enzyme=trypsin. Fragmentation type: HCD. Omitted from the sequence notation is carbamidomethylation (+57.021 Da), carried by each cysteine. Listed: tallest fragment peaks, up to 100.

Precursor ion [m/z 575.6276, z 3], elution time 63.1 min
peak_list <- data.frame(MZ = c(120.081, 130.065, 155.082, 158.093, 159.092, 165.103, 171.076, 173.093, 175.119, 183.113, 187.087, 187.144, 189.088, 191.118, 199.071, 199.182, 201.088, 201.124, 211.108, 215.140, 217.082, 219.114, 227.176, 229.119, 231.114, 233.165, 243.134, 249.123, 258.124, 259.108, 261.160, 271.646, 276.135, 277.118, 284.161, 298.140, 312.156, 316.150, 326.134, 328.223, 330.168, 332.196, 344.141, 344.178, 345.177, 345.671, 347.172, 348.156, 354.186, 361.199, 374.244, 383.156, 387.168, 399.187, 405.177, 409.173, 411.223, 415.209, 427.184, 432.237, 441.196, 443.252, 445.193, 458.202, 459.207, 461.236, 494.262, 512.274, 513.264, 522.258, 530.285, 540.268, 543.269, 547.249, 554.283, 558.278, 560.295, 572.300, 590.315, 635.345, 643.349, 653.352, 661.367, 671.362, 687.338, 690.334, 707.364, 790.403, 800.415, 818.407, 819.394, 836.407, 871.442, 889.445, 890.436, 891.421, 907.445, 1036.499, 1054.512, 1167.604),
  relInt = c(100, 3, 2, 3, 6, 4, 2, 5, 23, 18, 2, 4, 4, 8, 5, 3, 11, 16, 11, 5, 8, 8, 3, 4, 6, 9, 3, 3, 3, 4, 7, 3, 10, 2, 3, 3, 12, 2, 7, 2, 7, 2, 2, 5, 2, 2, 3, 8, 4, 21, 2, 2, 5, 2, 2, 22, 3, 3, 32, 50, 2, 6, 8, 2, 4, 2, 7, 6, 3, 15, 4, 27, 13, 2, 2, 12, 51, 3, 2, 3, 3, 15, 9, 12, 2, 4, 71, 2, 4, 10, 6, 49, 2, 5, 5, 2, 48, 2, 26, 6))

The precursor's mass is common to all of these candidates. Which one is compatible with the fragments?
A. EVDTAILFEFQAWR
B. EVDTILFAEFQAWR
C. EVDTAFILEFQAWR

Answer: B

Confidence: 99%
Identified fragments: 175.119 = y1, 361.199 = y2, 432.237 = y3, 560.295 = y4, 707.364 = y5, 354.186 = y5++, 836.407 = y6, 907.445 = y7, 1054.512 = y8, 1167.604 = y9, 229.119 = b2, 445.193 = b4, 558.278 = b5, 671.362 = b6, 158.093 = y1-NH3, 415.209 = y3-NH3, 543.269 = y4-NH3, 690.334 = y5-NH3, 345.671 = y5-NH3++, 1036.499 = y8-H2O, 211.108 = b2-H2O, 326.134 = b3-H2O, 427.184 = b4-H2O, 540.268 = b5-H2O, 653.352 = b6-H2O, 800.415 = b7-H2O, 201.124 = a2, 316.150 = a3, 530.285 = a5, 173.093 = AE-CO internal, 187.144 = TI-CO internal, 189.088 = DT-CO internal, 191.118 = FA-CO internal, 199.071 = DT-H2O internal, 199.182 = IL-CO internal, 201.088 = AE internal, 215.140 = TI internal, 217.082 = DT internal, 219.114 = FA internal, 227.176 = IL internal, 233.165 = LF-CO internal, 249.123 = EF-CO internal, 258.124 = AW internal, 259.108 = EF-H2O internal, 261.160 = LF internal, 276.135 = FQ internal, 277.118 = EF internal, 312.156 = DTI-H2O internal, 328.223 = TIL internal, 330.168 = DTI internal, 332.196 = LFA internal, 347.172 = FQA internal, 348.156 = FAE internal, 374.244 = ILF internal, 387.168 = EFQ-H2O internal, 405.177 = EFQ internal, 443.252 = DTIL internal, 120.081 = F immonium, 159.092 = W immonium